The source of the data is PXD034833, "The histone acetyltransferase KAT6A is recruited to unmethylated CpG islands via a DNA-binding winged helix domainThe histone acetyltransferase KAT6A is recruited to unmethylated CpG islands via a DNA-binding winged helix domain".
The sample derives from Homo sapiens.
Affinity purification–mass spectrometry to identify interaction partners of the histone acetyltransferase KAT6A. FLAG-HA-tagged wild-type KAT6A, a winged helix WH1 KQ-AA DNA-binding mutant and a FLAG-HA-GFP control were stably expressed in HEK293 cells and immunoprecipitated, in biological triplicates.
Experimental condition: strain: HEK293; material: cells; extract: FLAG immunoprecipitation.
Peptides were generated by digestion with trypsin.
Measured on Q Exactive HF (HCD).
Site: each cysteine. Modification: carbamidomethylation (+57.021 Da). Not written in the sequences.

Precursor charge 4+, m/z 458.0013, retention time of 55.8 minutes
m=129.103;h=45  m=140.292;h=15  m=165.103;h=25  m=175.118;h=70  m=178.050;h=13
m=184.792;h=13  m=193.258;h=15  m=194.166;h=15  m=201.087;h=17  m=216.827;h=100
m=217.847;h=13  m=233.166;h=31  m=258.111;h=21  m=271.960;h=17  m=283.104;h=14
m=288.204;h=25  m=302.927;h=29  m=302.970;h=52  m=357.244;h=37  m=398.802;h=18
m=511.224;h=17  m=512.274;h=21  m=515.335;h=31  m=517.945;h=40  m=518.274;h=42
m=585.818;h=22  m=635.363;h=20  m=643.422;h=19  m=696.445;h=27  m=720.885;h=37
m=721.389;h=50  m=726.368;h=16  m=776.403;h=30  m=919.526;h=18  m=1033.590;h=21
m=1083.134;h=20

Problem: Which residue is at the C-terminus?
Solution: It is arginine (R).

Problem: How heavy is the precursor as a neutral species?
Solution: 1827.976 Da, i.e. (m/z − 1.00728) × 4.

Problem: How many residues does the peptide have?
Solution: Residue count: 15.

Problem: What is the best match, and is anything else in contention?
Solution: IFQGNVHNFEKNLLR
Reliability: very high

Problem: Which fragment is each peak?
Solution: 175.118 -> y1, 288.204 -> y2, 515.335 -> y4, 643.422 -> y5, 919.526 -> y7, 1033.590 -> y8, 585.818 -> y9 2+, 635.363 -> y10 2+, 720.885 -> y12 2+, 776.403 -> y13-NH3 2+, 233.166 -> a2, 721.389 -> y12 2+ M+1

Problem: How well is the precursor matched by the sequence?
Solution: The calculated m/z equals 458.0009; accordingly, the error equals +0.9 ppm.

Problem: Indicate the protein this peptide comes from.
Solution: U5 small nuclear ribonucleoprotein 40 kDa protein (SNRNP40, Q96DI7), residues 276 to 290.

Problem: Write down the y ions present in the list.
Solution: y1, y2, y4, y5, y7, y8, y9, y10 and y12.

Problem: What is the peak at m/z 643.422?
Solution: mz=643.422; ion=y5; description=the last 5 residues (KNLLR), charge 1+